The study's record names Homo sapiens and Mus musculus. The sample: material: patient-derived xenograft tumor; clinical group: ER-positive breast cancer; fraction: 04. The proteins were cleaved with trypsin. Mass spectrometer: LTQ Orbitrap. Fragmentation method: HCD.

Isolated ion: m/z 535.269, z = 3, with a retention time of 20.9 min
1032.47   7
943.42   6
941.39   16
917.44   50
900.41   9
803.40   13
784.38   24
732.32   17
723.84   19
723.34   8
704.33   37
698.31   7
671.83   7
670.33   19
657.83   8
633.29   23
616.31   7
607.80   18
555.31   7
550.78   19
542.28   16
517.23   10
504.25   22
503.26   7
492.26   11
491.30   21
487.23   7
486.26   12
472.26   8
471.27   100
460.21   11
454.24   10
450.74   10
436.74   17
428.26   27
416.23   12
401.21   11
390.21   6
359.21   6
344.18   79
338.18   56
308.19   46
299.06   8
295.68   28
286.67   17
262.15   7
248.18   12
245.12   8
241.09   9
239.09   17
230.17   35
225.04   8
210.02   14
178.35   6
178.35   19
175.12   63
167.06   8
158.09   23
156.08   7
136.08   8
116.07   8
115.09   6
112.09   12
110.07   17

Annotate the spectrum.
y1 +R at 175.12 | y2 +S at 262.15 | y3 +Q at 390.21 | y4 +N at 504.25 | y5 +E at 633.29 | y6 +A at 704.33 | y7 +V at 803.40 | y8 +N at 917.44 | y9 +N[Deamidated] at 1032.47 | b2 +[TMT6plex]-GE at 416.23 | b3++ +R at 286.67 | b4++ +N[Deamidated] at 344.18 | b5++ +N at 401.21 | b6++ +V at 450.74 | b7++ +A at 486.26 | b8++ +E at 550.78 | b9++ +N at 607.80 | b10++ +Q at 671.83 | y1-NH3 at 158.09 | y2-NH3 at 245.12 | y4-NH3 at 487.23 | y8-NH3 at 900.41 | b3-NH3 at 555.31 | b4-NH3 at 670.33 | b5-NH3 at 784.38 | R-NH3 immonium at 112.09 | cleaved tag at 230.17

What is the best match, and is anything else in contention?
[TMT6plex]-GERN[Deamidated]NVAENQSR [very high, 99%]

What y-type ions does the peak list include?
y1, y2, y3, y4, y5, y6, y7, y8 and y9.

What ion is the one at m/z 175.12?
Ion: y1. m/z: 175.12. Corresponds to the last residue (R), charge 1+.